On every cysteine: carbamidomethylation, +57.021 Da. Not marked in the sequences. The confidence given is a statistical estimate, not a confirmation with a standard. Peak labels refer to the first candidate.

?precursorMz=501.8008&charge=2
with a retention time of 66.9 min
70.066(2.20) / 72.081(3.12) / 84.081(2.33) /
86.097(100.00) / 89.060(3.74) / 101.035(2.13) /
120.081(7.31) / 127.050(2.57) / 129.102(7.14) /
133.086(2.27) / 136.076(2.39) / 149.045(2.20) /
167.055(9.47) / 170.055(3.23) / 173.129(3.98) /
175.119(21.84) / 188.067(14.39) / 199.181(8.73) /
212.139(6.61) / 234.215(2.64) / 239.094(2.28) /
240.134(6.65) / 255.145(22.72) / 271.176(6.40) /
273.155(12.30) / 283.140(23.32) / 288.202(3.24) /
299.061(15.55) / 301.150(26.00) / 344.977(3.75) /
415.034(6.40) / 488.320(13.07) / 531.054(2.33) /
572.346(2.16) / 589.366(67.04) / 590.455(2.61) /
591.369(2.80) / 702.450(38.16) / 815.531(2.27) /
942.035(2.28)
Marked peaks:
ion	m/z
y1	175.119
y2	288.202
y4	488.320
y5	589.366
y6	702.450
y7	815.531
b1	101.035
b2	188.067
b3	301.150
y2-NH3	271.176
y5-NH3	572.346
b2-H2O	170.055
b3-H2O	283.140
a3	273.155
immonium L/I	86.097
Peptide call: [Carbamyl]-GSLITSLLR (confidence 99%)
Modifications: carbamylation on the N-terminus | Elemental formula: C43H79N13O14 | Calculated mass: 1001.5869 Da | Mass error: +0.1 ppm | Backbone bonds with an ion: 7 of 8 | Stretches of unproven order: S6-L7

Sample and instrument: The sample was prepared from Homo sapiens. Sample details: material: lung tissue; clinical group: lung squamous cell carcinoma tumor; method: label-free LC-MS/MS, Q Exactive, basic reversed-phase fractionation; fraction: bRPLC fraction 01. Protease: trypsin. The method of fragmentation was HCD.